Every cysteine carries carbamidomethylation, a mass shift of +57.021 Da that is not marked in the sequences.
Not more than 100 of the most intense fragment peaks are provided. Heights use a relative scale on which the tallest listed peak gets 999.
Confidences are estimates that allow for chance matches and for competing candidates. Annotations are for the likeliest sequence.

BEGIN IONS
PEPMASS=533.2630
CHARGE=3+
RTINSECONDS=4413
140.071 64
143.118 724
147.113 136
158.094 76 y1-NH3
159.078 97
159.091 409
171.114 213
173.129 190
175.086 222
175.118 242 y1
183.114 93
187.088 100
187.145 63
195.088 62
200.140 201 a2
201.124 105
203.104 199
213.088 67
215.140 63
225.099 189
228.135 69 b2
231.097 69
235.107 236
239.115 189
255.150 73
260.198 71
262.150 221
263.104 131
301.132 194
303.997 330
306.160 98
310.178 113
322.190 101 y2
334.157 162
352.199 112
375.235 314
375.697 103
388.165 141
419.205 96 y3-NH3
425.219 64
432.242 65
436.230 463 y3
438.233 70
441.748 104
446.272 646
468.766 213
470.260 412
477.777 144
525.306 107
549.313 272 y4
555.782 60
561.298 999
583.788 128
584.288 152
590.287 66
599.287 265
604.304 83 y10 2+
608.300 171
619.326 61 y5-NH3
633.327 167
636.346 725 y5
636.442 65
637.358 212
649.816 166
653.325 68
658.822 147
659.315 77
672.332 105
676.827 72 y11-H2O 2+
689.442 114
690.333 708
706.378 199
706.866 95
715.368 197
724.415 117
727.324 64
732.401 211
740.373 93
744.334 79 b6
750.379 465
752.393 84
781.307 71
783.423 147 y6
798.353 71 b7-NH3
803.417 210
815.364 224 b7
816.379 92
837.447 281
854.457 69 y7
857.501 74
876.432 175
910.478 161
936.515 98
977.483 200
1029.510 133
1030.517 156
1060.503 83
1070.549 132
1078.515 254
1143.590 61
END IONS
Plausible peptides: {"NLYHSEAFSINFR": "high"}
Modified residues: none
Calculated mass: 1596.7685 Da
Backbone bonds with an ion: 9 of 12
Protein match: Alpha-1-antiproteinase (SERPINA1, P34955)
Protein's organism: Bos taurus
Observed mass: 1596.767 Da
Residues whose order the peaks leave open: N1-L2, H4-E6
Probable co-eluting peptide: GLLTHTTWEDALSR, 3+, precursor 533.94. Ions: b2 171.114, y2 262.150, y3 375.235, y4 446.272, y5 561.298, b8 910.478, y9 1078.515

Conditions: Sample species: Bos taurus. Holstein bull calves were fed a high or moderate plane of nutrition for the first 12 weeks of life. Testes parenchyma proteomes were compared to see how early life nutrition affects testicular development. For digestion, trypsin was used. Fragmentation was carried out by HCD, with Q Exactive as the instrument.